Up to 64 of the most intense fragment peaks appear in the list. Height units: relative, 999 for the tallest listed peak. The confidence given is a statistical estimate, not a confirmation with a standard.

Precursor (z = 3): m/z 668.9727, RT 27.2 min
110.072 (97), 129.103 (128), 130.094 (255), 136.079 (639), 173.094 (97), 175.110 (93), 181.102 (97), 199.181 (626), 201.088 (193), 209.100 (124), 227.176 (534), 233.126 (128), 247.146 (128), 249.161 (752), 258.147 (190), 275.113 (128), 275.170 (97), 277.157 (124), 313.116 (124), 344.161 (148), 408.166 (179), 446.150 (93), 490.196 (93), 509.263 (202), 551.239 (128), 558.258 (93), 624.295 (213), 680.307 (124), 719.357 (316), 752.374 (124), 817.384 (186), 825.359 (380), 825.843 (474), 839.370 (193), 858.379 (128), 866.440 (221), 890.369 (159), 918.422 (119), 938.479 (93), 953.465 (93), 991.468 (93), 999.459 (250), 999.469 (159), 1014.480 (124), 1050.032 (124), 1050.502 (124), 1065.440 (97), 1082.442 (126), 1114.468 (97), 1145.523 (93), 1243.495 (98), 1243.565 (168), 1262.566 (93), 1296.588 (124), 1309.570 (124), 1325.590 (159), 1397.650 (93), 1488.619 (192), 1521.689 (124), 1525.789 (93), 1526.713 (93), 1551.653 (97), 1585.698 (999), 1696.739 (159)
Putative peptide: LLEPYM[+15.9949]QDYREQM[+15.9949]EK
Est. probability: 0.90
Elemental formula: C86H133N21O30S2 | Calculated monoisotopic mass: 2003.8969 Da | Precursor error: -0.3 ppm | Share of listed intensity explained: 27%
Ions assigned: y4 551.239, y7 999.459, y8 1114.468, y12^2 825.359, b2 227.176, y1-H2O 129.103, y2-H2O 258.147, y12-CH4SO 1585.698, a2 199.181

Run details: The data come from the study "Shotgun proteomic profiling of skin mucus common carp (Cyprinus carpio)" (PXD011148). The sample derives from Cyprinus carpio. Sample conditions: material: skin mucus; treatment: non-exposed control; group: non-exposed control. Proteolytic enzyme: trypsin. Analysis was carried out on TripleTOF 5600.